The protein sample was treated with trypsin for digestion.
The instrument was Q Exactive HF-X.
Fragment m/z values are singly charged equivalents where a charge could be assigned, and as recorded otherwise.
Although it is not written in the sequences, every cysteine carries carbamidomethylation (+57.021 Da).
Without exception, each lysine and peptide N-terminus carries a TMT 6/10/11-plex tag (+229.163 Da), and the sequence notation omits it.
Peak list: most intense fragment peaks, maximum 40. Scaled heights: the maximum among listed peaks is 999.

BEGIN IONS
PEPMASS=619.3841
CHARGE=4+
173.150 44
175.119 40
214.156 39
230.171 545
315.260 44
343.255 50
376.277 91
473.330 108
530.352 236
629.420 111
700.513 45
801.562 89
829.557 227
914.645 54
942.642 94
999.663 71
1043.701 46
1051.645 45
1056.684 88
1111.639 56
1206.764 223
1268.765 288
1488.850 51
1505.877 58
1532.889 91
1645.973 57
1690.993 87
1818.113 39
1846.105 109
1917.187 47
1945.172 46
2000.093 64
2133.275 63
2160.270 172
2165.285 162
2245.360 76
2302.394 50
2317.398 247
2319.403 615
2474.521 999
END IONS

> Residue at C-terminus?
Lysine, symbol K.

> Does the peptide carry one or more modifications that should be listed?
Nope.

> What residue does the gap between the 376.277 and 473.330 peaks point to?
The gap equals 97.053 and corresponds to proline (P), which has a residue mass of 97.053.

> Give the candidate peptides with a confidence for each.
1. IKELGGPDYGKVGPK | 99%

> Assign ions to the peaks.
tag ion at 230.171 | a(1)+ at 315.260 | b(1)+ at 343.255 | y(1)+ at 376.277 | y(2)+ at 473.330 | y(3)+ at 530.352 | y(4)+ at 629.420 | b(2)+ at 700.513 | a(3)+ at 801.562 | b(3)+ at 829.557 | a(4)+ at 914.645 | b(4)+ at 942.642 | b(5)+ at 999.663 | y(6)+ at 1043.701 | b(6)+ at 1056.684 | y(7)+ at 1206.764 | b(8)+ at 1268.765 | b(10)+ at 1488.850 | y(11)+ at 1532.889 | y(12)+ at 1645.973 | a(11)+ at 1818.113 | b(11)+ at 1846.105 | a(12)+ at 1917.187 | b(12)+ at 1945.172 | prec+ at 2474.521